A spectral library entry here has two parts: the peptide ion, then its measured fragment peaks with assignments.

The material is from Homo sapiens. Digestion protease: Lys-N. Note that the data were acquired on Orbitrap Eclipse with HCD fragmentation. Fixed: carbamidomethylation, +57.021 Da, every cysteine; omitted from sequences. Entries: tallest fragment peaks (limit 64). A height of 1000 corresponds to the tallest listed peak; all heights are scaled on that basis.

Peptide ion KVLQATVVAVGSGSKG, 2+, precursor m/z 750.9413
129.102 <1000>
184.188 <98>
202.105 <94>
204.136 <99> <y2>
229.014 <209>
229.042 <242>
236.783 <86>
370.470 <94>
492.240 <203> <y6>
557.828 <94>
662.345 <215> <y8>
701.336 <141>
742.416 <130> <p-17^2>
761.404 <225> <y9>
762.419 <121>
839.543 <117> <b8>
860.469 <180> <y10>
910.566 <150> <b9>
961.529 <279> <y11>
1009.659 <128> <b10>
1032.557 <206> <y12>
1160.645 <164> <y13>
1273.717 <339> <y14>
Posterior probability: 0.99

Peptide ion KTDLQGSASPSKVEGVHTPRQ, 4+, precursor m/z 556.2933
120.081 <141>
129.102 <896>
146.664 <132>
157.936 <113>
201.123 <117>
217.082 <157> <int TD>
229.017 <188>
284.087 <194>
310.666 <163> <y5-18^2>
312.157 <115>
313.187 <202> <int PSK>
319.673 <329> <y5^2>
345.173 <117> <b3>
356.691 <142> <b7-18^2>
393.223 <139>
397.720 <136> <y7^2>
400.228 <642> <y3>
417.063 <111>
439.570 <148>
445.577 <456> <y12^3>
458.260 <155> <b4>
468.588 <151>
474.586 <192> <y13^3>
501.276 <481> <y4>
508.249 <253>
511.772 <179> <y9^2>
547.539 <182>
548.298 <159>
551.792 <276> <p-18^4>
552.036 <132> <p-17^4>
575.814 <157> <y10^2>
576.316 <157> <y10^2 M+1>
610.833 <203> <y11-17^2>
619.338 <359> <y11^2>
630.305 <273>
637.293 <311>
638.331 <448> <y5>
643.337 <121> <b6>
658.858 <150> <y12-18^2>
659.346 <353> <y12-17^2>
667.863 <1000> <y12^2>
679.842 <257>
697.386 <246>
711.380 <320> <y13^2>
712.367 <161> <b7-18>
724.323 <415>
730.374 <182> <b7>
783.405 <145> <b8-18>
784.403 <180> <b16-17^2>
794.435 <226> <y7>
801.413 <326> <b8>
811.363 <279>
818.923 <513> <y16^2>
819.894 <188>
870.413 <142>
874.934 <143>
888.452 <149> <b9>
923.475 <442> <y8>
929.354 <136>
983.375 <177>
1022.541 <220> <y9>
1154.620 <138>
1406.723 <139>
1877.159 <116>
Posterior probability: 0.99

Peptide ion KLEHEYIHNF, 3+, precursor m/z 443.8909
120.080 <296> <Imm-F>
129.102 <689>
130.050 <29>
136.076 <65> <Imm-Y>
141.102 <57>
148.061 <24>
166.086 <51> <y1>
186.124 <28>
197.165 <134>
224.176 <38> <b2-18>
225.160 <37> <b2-17>
229.035 <67>
232.136 <75>
242.188 <38> <b2>
246.077 <42>
246.134 <29> <b4-17^2>
249.098 <27>
252.108 <35>
253.094 <46>
263.102 <59> <y2-17>
267.109 <46>
280.129 <32> <y2>
335.844 <45>
345.176 <32>
350.850 <34>
368.188 <38>
380.191 <28> <int LEH>
383.192 <30>
383.516 <24>
383.854 <25>
385.221 <24>
392.186 <27> <b6-17^2>
398.171 <37>
413.257 <28>
417.186 <48> <y3>
417.247 <82>
435.258 <216>
438.550 <31>
457.240 <24> <b7^2>
480.218 <30> <y7^2>
498.302 <43>
503.262 <27>
508.288 <36> <b4>
518.750 <34>
519.242 <32>
525.768 <35> <b8^2>
532.271 <176>
543.253 <45> <int HEYI>
574.772 <26>
583.280 <34>
589.355 <48>
601.279 <29> <y9^2>
601.784 <36> <y9^2 M+1>
620.303 <33> <b5-17>
637.330 <24> <b5>
645.355 <1000>
702.436 <50>
758.439 <893>
768.424 <71>
783.372 <61> <b6-17>
785.384 <54>
800.396 <42> <b6>
896.448 <58> <b7-17>
913.477 <59> <b7>
Posterior probability: 0.99

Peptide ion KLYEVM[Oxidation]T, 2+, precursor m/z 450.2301
120.066 <119> <y1>
120.081 <76>
129.102 <1000>
129.113 <72>
130.050 <126>
130.063 <33>
133.043 <61>
136.076 <108> <Imm-Y>
143.118 <45>
148.061 <122>
156.077 <59>
159.077 <63>
183.112 <43>
183.149 <41>
185.092 <63>
197.166 <52>
201.610 <35>
203.101 <40> <y2-64>
215.138 <34>
229.014 <58>
229.044 <67>
240.134 <63>
249.092 <81> <y2-18>
265.120 <39>
267.103 <60> <y2>
284.161 <37>
293.115 <39>
311.282 <35>
314.191 <34>
320.689 <37>
348.152 <41> <y3-18>
370.201 <68>
396.198 <52>
400.725 <67>
404.710 <167>
413.715 <140>
418.232 <36> <p-64^2>
436.246 <56>
444.247 <46>
447.756 <55>
453.239 <64>
456.261 <45>
461.253 <110>
464.773 <63>
495.780 <41>
496.277 <47>
516.272 <69> <b4-18>
534.292 <120> <b4>
543.282 <49>
557.634 <66>
573.304 <60>
602.324 <47>
605.369 <92> <a5>
614.330 <42>
616.341 <50> <b5-17>
624.338 <47>
633.365 <224> <b5>
658.381 <47>
729.388 <45>
734.402 <49>
771.471 <58>
773.439 <51>
800.420 <175>
828.431 <44>
Posterior probability: 0.90